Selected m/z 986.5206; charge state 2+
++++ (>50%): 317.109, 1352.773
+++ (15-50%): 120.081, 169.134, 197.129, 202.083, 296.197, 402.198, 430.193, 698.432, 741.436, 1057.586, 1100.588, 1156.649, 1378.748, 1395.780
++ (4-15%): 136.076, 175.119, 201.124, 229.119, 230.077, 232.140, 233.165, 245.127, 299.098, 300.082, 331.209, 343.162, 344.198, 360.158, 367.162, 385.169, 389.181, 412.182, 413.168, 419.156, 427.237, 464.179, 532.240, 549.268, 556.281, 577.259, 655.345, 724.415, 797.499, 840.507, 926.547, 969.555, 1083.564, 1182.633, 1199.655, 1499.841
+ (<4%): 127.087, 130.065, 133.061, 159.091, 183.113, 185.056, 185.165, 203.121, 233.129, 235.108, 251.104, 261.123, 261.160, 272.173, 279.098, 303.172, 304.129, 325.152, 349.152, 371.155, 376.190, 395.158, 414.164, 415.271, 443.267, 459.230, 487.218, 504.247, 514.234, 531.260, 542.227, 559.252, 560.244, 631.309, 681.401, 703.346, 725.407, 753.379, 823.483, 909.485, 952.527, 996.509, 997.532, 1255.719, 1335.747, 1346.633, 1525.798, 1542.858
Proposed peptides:
- SNDLFPVVMEVPAAK[Carbamyl]VGR [85%]
Modifications: carbamylation on K15
Mass error: +0.9 ppm
Explained intensity: 63%
Backbone bonds with an ion: 12 of 17
Protein's organism: Salpingoeca rosetta
Residues the ladder does not order: S1-N2, P6-V7, P12-K15
Assignments: 317.109 b3; 741.436 y7; 1395.780 y13; 1378.748 y13-17; 197.129 int(PV); 430.193 b4; 296.197 int(PVV); 169.134 int(PV-28); 402.198 a4; 202.083 b2; 1100.588 y10; 120.081 imm(F); 840.507 y8; 556.281 int(PVVME); 1199.655 y11; 175.119 y1; 724.415 y7-17; 969.555 y9; 300.082 b3-17; 549.268 a5; 1083.564 y10-17; 201.124 int(DL-28); 232.140 y2; 245.127 int(FP); 412.182 b4-18; 577.259 b5; 230.077 int(ND); 299.098 b3-18; 655.345 int(PVVMEV); 331.209 y3; 1182.633 y11-17; 343.162 int(NDL); 229.119 int(DL); 344.198 int(FPV); 413.168 b4-17; 360.158 int(VME); 427.237 int(PVVM); 233.165 int(LF-28); 952.527 y9-17; 559.252 b5-18; 823.483 y8-17; 443.267 int(FPVV); 261.160 int(LF); 185.056 b2-17; 459.230 int(VVME); 1542.858 y14

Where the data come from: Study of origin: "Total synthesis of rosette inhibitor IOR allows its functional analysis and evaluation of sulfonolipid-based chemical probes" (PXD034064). enzyme=trypsin.